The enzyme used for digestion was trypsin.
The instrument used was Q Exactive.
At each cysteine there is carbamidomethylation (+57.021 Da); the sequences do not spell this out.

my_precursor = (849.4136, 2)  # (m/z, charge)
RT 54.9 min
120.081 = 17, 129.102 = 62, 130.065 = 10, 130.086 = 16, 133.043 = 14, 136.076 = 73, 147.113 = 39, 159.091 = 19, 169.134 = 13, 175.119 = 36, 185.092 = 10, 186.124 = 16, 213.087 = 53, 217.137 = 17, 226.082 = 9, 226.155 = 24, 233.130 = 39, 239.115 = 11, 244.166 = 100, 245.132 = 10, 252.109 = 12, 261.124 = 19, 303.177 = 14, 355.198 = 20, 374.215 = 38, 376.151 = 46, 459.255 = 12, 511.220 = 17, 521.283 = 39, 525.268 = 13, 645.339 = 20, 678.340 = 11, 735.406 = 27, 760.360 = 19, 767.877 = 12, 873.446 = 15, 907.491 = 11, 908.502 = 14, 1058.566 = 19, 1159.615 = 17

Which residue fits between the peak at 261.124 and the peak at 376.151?
The two peaks differ by 115.027; this matches aspartate (D), residue mass 115.027.

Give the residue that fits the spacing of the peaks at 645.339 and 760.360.
The spacing comes out at 115.021. That corresponds to aspartate (D), residue mass 115.027.

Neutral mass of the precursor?
1696.813 Da = 2 × (m/z − 1.00728).

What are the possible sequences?
YPDYTGKIDWSQPK, 0.99

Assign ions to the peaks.
y1+: 147.113
y2+: 244.166
y4+: 459.255
y5+: 645.339
y6+: 760.360
y7+: 873.446
y9+: 1058.566
y10+: 1159.615
y13++: 767.877
b2+: 261.124
b3+: 376.151
y1-H2O+: 129.102
y1-NH3+: 130.086
y2-H2O+: 226.155
y3-NH3+: 355.198
a2+: 233.130
internal PD-CO: 185.092
internal GK: 186.124
internal PD: 213.087
imm(Y): 136.076
imm(W): 159.091